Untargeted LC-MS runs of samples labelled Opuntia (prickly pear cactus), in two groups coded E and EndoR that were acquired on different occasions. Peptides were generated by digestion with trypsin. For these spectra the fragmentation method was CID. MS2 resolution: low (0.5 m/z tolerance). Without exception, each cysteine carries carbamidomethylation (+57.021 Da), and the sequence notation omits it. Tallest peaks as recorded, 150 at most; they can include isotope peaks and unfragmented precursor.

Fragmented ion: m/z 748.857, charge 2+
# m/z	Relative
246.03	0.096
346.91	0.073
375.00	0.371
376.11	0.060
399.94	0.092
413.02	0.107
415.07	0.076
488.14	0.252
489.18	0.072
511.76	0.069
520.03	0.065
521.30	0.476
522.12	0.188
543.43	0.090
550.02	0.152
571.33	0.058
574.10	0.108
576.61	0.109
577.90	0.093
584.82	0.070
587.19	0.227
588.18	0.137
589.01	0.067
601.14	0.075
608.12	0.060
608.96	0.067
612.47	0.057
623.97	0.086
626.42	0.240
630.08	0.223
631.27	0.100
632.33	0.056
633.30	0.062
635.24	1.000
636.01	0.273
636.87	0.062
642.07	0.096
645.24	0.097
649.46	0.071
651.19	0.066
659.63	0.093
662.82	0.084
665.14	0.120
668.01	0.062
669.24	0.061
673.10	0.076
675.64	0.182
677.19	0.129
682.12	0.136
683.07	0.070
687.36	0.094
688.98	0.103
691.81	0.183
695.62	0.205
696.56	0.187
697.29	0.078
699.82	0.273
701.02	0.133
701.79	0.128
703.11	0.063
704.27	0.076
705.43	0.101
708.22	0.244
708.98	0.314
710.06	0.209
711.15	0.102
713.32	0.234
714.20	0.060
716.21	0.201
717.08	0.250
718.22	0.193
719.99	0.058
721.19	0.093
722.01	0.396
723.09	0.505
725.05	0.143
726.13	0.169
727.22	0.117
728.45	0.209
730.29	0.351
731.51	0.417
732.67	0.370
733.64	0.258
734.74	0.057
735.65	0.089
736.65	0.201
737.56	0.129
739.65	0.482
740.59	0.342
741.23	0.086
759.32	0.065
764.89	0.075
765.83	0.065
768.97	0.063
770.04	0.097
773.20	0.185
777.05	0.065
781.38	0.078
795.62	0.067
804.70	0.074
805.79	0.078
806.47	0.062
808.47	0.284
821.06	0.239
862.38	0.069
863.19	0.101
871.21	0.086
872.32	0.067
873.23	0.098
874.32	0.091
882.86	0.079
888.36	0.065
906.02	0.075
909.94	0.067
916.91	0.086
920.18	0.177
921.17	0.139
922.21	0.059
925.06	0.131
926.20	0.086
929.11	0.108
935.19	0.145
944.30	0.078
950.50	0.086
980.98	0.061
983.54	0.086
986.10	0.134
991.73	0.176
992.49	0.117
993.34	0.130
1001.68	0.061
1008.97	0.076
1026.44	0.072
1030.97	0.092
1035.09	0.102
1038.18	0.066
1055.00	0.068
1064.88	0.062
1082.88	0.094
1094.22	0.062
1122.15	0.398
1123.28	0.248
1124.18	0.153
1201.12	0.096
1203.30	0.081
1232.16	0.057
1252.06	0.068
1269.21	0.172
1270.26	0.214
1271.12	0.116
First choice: NLFSDM[Oxidation]GEVLEAR, 99%
PTMs: oxidation on M6; Molecular formula: C63H101N17O23S; Bonds covered: 8 of 12; Neutral mass: 1495.699 Da; Order not fixed by the main ion series: F3-D5, L10-E11, A12-R13
Identified fragments: 246.03 [y(2)], 375.00 [y(3) or b(3)], 488.14 [y(4)], 489.18 [y(4) isotope], 587.19 [y(5)], 635.24 [y(11) 2+], 691.81 [y(12) 2+], 716.21 [y(6)], 739.65 [precursor-H2O 2+], 773.20 [y(7)], 920.18 [y(8)], 1122.15 [y(10) or b(10)]